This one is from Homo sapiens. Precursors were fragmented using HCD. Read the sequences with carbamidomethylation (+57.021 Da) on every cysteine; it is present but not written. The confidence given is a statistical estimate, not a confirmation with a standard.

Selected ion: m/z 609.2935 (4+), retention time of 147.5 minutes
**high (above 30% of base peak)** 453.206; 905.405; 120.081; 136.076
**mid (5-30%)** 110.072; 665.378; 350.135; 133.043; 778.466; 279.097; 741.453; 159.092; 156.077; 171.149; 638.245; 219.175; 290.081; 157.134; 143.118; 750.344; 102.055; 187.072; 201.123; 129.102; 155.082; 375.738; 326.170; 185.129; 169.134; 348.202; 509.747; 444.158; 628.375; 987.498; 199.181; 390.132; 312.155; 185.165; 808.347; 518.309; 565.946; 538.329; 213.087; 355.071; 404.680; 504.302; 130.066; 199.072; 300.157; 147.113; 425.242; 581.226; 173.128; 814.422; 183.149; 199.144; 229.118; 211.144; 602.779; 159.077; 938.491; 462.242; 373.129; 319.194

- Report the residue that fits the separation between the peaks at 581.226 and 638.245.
  The spacing comes out at 57.019. That corresponds to glycine (G), residue mass 57.021.

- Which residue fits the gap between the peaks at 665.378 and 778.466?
  The step is 113.088; leucine or isoleucine (L/I) has residue mass 113.084 and matches it.

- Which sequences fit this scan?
  * PLHLGFLCEYDALPGIGHACGH	99%

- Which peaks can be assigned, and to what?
  102.06 is immonium E | 110.07 is immonium H | 120.08 is immonium F | 133.04 is immonium C(cam) | 136.08 is immonium Y | 155.08 is internal-PG | 156.08 is y1 | 157.13 is internal-AL-CO | 159.08 is internal-DA-CO | 183.15 is a2 | 185.13 is internal-AL | 187.07 is internal-DA | 211.14 is b2 | 279.10 is internal-YD | 290.08 is internal-CE | 300.16 is internal-DAL | 348.20 is b3 | 350.14 is internal-YDA | 373.13 is y3 | 404.68 is y8²⁺ | 453.21 is y9²⁺ | 509.75 is y10²⁺ | 518.31 is b5 | 581.23 is y5 | 602.78 is y12²⁺ | 638.25 is y6 | 665.38 is b6 | 778.47 is b7 | 808.35 is y8 | 905.41 is y9 | 938.49 is b8

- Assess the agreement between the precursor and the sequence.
  The m/z should be 609.2912 in theory, so the error is +3.7 ppm.

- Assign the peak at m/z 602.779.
  At m/z 602.779 the ion is y12²⁺, which denotes the last 12 residues (DALPGIGHACGH), charge 2+.

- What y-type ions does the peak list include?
  y1, y3, y5, y6, y8, y9, y10 and y12.